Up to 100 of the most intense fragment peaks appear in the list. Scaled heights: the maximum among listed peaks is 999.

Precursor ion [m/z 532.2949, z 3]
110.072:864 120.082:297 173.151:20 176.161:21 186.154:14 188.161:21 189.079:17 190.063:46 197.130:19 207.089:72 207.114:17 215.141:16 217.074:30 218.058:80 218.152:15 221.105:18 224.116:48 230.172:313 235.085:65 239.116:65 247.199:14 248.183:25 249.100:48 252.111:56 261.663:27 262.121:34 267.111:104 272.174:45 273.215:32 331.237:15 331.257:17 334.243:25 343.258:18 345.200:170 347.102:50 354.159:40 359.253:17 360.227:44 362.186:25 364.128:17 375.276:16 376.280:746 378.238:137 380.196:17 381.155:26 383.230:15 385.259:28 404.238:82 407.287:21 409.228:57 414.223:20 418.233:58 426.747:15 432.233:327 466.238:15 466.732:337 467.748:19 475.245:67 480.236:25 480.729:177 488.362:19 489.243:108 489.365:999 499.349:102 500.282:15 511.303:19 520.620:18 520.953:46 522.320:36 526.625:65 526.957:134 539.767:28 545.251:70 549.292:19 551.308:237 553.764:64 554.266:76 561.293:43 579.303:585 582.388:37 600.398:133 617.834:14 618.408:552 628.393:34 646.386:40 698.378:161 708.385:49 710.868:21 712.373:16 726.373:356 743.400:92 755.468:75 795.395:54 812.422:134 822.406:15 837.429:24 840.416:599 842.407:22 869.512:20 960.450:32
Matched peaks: 376.280 = y1 +K[TMT6plex], 489.365 = y2 +I, 618.408 = y3 +E, 755.468 = y4 +H, 378.238 = y4++, 869.512 = y5 +N, 345.200 = b1 +[TMT6plex]-D, 432.233 = b2 +S, 579.303 = b3 +F, 726.373 = b4 +F, 840.416 = b5 +N, 489.243 = b6++ +H, 553.764 = b7++ +E, 359.253 = y1-NH3, 600.398 = y3-H2O, 426.747 = y5-NH3++, 500.282 = y6-NH3++, 414.223 = b2-H2O, 561.293 = b3-H2O, 822.406 = b5-H2O, 960.450 = b6-NH3, 480.236 = b6-H2O++, 480.729 = b6-NH3++, 545.251 = b7-NH3++, 404.238 = a2, 551.308 = a3, 698.378 = a4, 812.422 = a5, 526.625 = precursor-NH3+++, 224.116 = internal NH-CO, 239.116 = internal HE-CO, 249.100 = internal HE-H2O, 252.111 = internal NH, 262.121 = internal FN, 267.111 = internal HE, 362.186 = internal HEI-H2O, 380.196 = internal HEI, 381.155 = internal NHE, 110.072 = Imm-H, 120.082 = Imm-F, 230.172 = intact tag, 554.266 = b7++ isotope
Possible peptides:
1. [TMT6plex]-DSFFNHEIK[TMT6plex] - very high
Mods: a TMT 6/10/11-plex tag on the N-terminus and a TMT 6/10/11-plex tag on K9
Elemental formula: C68[13C]8H113N15[15N]2O20
Theoretical neutral mass: 1593.8557 Da
Precursor mass error: +4.5 ppm
Bonds covered: 8 of 8
Protein match: Pyruvate:ferredoxin oxidoreductase (Dhaf_0054, B8FY18)
Location: 345-353
Neutral mass: 1593.863 Da
Order taken from the database: none

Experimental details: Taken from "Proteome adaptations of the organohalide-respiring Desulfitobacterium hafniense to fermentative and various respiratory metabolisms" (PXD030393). Material from Desulfitobacterium hafniense DCB-2 was analysed. Protein cleavage by trypsin. The peptide ions were fragmented by HCD; the mass spectrometer was Orbitrap Fusion Lumos.